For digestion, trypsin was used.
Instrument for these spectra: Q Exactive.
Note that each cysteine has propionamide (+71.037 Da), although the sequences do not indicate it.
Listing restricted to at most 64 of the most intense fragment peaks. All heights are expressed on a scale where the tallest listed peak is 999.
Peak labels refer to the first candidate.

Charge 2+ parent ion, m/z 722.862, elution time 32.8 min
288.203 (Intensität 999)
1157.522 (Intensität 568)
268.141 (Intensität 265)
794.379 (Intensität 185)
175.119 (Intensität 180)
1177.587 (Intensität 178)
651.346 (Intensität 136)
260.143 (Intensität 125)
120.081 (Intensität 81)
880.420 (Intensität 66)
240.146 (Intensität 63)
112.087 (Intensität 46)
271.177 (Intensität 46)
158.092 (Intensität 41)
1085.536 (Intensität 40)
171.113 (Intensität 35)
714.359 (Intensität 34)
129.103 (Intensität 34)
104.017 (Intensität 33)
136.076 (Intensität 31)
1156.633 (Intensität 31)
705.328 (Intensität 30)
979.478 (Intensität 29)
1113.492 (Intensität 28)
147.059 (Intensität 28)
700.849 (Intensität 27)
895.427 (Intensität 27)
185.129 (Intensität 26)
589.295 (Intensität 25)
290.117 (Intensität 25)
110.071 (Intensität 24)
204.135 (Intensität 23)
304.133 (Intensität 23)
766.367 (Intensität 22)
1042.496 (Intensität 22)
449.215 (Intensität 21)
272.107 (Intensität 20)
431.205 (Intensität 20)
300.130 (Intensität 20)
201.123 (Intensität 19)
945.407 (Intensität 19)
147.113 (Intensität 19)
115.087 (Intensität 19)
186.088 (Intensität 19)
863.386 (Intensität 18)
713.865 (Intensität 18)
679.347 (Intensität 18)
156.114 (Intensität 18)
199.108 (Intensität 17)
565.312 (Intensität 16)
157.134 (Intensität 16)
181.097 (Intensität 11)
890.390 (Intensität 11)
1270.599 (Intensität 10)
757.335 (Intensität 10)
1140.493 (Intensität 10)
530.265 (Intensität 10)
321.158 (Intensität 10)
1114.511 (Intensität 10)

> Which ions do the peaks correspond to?
m/z 112.087: Imm-R-NH3
m/z 120.081: Imm-F
m/z 158.092: y1-NH3
m/z 171.113: PT-CO internal
m/z 175.119: y1
m/z 181.097: PT-H2O internal
m/z 199.108: PT internal
m/z 201.123: TV internal
m/z 240.146: a2
m/z 268.141: b2
m/z 271.177: y2-NH3
m/z 288.203: y2
m/z 449.215: b4-NH3
m/z 565.312: b5
m/z 589.295: y10++
m/z 651.346: y5
m/z 679.347: b6
m/z 713.865: p-H2O++
m/z 766.367: y6
m/z 794.379: b7
m/z 863.386: y7-NH3
m/z 880.420: y7
m/z 895.427: b8
m/z 979.478: y8
m/z 1042.496: b9
m/z 1140.493: b10-NH3
m/z 1157.522: b10
m/z 1177.587: y10
m/z 1270.599: b11

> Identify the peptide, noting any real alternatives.
[Gln->pyro-Glu]-QRPTVNDTFDLR
How sure: very strong

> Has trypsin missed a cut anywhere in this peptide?
Zero missed sites.